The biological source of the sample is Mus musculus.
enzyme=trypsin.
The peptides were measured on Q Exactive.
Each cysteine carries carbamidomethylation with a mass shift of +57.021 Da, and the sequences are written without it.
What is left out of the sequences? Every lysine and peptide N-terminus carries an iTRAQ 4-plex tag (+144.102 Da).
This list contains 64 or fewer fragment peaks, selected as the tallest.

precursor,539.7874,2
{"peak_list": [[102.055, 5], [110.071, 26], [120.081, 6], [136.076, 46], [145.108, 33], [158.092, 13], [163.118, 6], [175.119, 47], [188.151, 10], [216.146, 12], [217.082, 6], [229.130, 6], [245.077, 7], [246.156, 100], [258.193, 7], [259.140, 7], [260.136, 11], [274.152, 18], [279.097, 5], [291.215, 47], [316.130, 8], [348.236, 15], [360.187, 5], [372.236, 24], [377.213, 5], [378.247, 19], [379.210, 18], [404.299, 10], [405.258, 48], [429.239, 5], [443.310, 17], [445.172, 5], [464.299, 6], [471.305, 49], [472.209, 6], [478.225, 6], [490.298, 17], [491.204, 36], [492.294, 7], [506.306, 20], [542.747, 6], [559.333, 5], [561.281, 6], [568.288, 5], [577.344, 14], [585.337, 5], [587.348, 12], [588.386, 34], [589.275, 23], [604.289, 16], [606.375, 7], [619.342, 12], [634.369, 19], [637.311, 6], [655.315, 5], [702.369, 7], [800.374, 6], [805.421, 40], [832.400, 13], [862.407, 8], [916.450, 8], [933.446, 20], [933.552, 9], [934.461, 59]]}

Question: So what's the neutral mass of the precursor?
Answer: Mass (neutral) 1077.560 Da, computed as (m/z − 1.00728) × 2.

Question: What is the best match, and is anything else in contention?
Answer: EWEITTR
Conf.: very strong

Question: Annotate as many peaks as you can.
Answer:
246.156	a1
175.119	y1
805.421	y6
145.108	whole tag
589.275	b3
274.152	b1
490.298	y4
158.092	y1-NH3
619.342	y5
259.140	y2-NH3
561.281	a3
102.055	imm. E
360.187	y3-NH3
377.213	y3